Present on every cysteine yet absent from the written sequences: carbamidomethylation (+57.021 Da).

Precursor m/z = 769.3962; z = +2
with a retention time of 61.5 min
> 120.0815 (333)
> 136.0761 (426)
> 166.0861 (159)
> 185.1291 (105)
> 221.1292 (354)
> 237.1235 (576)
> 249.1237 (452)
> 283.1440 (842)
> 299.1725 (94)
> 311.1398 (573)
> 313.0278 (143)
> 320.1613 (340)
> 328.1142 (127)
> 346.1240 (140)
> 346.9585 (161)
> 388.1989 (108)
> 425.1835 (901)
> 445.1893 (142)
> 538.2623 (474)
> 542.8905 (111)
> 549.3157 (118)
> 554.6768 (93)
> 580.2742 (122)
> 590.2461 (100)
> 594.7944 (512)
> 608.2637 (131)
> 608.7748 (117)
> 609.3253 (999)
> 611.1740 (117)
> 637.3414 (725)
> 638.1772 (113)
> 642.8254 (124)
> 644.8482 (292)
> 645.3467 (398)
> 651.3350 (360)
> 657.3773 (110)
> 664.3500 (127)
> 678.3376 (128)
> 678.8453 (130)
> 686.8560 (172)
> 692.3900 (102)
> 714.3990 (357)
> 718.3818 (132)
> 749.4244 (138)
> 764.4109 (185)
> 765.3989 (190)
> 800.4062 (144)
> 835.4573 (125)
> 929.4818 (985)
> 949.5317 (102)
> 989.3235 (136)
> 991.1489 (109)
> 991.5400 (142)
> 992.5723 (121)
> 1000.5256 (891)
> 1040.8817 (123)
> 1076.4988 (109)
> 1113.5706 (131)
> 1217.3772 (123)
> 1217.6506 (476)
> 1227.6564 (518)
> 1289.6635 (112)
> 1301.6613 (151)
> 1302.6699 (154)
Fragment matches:
m/z 120.08: immonium F
m/z 136.08: immonium Y
m/z 166.09: y1
m/z 185.13: LA internal
m/z 237.12: y2
m/z 283.14: a2
m/z 299.17: NLA internal
m/z 311.14: b2
m/z 425.18: b3
m/z 538.26: b4
m/z 594.79: b11++
m/z 642.83: b12-NH3++
m/z 651.34: b12++
m/z 657.38: y6
m/z 678.34: b6-H2O
m/z 678.85: y13-H2O++
m/z 686.86: b13++
m/z 714.40: y7
m/z 929.48: y9
m/z 1000.53: y10
m/z 1227.66: y12
m/z 1301.66: b12
m/z 1302.67: b12 isotope
Peptide call: YFNLASQGGHILAF
Posterior probability: 0.99
Mods: none | Chemical formula: C73H104N18O19 | Protein: Protein sel-1 homolog 1 (SEL1L, Q9UBV2) | Position in protein: 509-522 | Taxon: Homo sapiens | Neutral mass: 1536.778 Da | Residues the ladder does not order: Y1-F2, S6-Q7, G9-I11

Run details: The sample under study is from Homo sapiens. Fragmentation was done with HCD.